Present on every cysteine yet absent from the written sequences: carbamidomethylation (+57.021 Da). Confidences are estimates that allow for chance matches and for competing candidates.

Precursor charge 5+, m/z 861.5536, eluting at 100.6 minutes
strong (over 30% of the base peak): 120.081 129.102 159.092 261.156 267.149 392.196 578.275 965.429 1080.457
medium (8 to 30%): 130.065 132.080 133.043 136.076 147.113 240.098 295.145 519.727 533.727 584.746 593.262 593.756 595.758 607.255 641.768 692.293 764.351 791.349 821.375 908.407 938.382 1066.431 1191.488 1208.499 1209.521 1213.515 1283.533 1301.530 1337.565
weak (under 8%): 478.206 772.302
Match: FFTSHNGM[+15.9949]QFSTWDNDNDKFEGNCAEQDGSGWWMNK (prob. 90%)
Modifications: oxidation on M8
Mass error: +3.5 ppm
Intensity explained: 86%
Taxon: Homo sapiens
Precursor neutral mass: 4302.732 Da
Residues whose order the peaks leave open: T3-G7, S11-D14, N15-A25
Fragment ions:
  147.113 y1
  261.156 y2
  392.196 y3
  578.275 y4
  764.351 y5
  821.375 y6
  908.407 y7
  965.429 y8
  1080.457 y9
  1208.499 y10
  1337.565 y11
  1301.530 y22++
  295.145 b2
  791.349 b7
  938.382 b8
  1066.431 b9
  533.727 b9++
  1213.515 b10
  607.255 b10++
  129.102 y1-H2O
  1191.488 y10-NH3
  595.758 y10-H2O++
  1283.533 b11-NH3
  641.768 b11-H2O++
  692.293 b12-H2O++
  267.149 a2
  120.081 imm F
  133.043 imm C(cam)
  159.092 imm W

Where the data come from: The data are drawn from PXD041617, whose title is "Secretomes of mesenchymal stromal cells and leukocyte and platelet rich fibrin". The sample was obtained from Homo sapiens. Conditions of this sample: material: L-PRF conditioned medium; extract: conditioned medium, 3 kDa ultrafiltration. Digestion enzyme: trypsin. The instrument in this experiment was LTQ Orbitrap Elite; ions were fragmented by HCD.